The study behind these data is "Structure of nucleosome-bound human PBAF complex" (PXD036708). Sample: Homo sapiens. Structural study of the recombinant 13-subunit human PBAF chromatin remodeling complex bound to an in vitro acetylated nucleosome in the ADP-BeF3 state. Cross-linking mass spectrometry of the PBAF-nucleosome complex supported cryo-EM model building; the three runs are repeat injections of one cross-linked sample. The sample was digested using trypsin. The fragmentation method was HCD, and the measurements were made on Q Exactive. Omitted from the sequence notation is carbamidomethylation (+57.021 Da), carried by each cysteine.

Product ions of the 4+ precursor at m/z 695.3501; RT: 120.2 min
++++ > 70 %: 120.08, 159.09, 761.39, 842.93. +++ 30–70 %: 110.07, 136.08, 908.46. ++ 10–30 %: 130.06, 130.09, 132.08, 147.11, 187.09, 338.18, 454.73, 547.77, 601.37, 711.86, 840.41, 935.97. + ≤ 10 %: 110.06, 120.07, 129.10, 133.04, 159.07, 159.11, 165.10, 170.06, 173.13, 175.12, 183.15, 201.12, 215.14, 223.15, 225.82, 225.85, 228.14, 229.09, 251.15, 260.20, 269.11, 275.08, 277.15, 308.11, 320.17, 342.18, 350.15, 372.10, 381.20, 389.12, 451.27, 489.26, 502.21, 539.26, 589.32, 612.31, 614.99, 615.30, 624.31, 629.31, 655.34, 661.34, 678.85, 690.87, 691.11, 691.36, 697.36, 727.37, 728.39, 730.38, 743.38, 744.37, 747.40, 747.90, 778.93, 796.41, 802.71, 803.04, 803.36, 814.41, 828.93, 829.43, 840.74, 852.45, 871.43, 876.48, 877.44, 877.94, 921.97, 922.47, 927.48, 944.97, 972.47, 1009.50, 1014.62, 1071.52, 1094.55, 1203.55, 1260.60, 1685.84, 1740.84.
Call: SIHIFDTLLHMGGVYWFCNNLIK
ID confidence: 0.99
Modified residues: only the fixed ones | Precursor mass error: -3.9 ppm | Share of listed intensity explained: 78% | Organism: Homo sapiens | Precursor neutral mass: 2777.371 Da
Annotation:
y1+ 147.11
y2+ 260.20
y5+ 601.37
y6+ 761.39
y6++ 381.20
y7+ 908.46
y7++ 454.73
y8+ 1094.55
y8++ 547.77
y9++ 629.31
b2+ 201.12
b3+ 338.18
b4+ 451.27
b7+ 814.41
b8+ 927.48
b10++ 589.32
b13++ 711.86
b15++ 842.93
b16++ 935.97
b16+++ 624.31
b17++ 1009.50
b20++ 1203.55
b20+++ 802.71
y1-H2O+ 129.10
y1-NH3+ 130.09
y6-NH3+ 744.37
y8-NH3++ 539.26
b3-H2O+ 320.17
b7-H2O+ 796.41
a2+ 173.13
internal TL 215.14
internal IH-CO 223.15
internal NL 228.14
internal NN 229.09
internal IH 251.15
internal HM 269.11
internal CN 275.08
internal FC 308.11
internal NNL 342.18
internal YW 350.15
internal CNN 389.12
internal CNNL 502.21
immonium H 110.07
immonium F 120.08
immonium C(cam) 133.04
immonium Y 136.08
immonium W 159.09
b20+++ 13C 803.04